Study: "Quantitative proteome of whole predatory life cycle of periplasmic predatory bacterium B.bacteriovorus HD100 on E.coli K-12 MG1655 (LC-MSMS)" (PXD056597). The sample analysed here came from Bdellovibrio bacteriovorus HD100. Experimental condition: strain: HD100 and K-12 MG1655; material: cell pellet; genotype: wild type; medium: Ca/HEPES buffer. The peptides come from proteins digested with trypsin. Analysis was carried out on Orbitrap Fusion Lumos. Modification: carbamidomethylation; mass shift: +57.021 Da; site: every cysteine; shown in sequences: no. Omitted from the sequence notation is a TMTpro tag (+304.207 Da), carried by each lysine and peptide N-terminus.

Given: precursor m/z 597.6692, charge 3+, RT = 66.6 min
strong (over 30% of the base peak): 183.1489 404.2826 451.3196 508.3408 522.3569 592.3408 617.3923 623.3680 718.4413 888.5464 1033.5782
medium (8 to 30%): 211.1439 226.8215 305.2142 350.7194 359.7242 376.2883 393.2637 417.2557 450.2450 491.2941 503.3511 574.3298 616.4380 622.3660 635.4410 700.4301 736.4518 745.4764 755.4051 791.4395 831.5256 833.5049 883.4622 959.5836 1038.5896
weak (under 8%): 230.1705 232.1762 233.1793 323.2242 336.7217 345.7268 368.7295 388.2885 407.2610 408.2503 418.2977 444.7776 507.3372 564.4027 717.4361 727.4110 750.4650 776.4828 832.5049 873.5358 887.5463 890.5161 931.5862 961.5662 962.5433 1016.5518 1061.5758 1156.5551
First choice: WTYQGTDLAK
Confidence: 0.99
Could also be: n/a
Modifications: only the fixed ones
Elemental formula: C70[13C]14H129N15[15N]4O23
Mass error: -0.1 ppm
Matched intensity: 25%
Cleavages seen: 8 of 9
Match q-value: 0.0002
Protein match: ABC-type thiamine transport protein, ATP-binding (thiQ, Q6MQ85)
Position in protein: 55-64
Taxon: Bdellovibrio bacteriovorus
Neutral mass: 1789.986 Da
Order not fixed by the main ion series: G5-T6
Assignments:
y1: 451.3196
y2: 522.3569
b2: 592.3408
y5-H2O: 833.5049
y5-H2O²⁺: 417.2557
b3: 755.4051
intact tag: 305.2142
b1: 491.2941
b4: 883.4622
b2-H2O: 574.3298
y3: 635.4410
b7: 1156.5551
y4: 750.4650
a3: 727.4110
Probably co-isolated: VVNTLGAPIDGK, 3+, precursor 598.03. Ions: b2 503.3511, y2 508.3408, b3 617.3923, y3 623.3680, b4 718.4413, y4 736.4518, b5 831.5256, b6 888.5464, b7 959.5836, y7 961.5662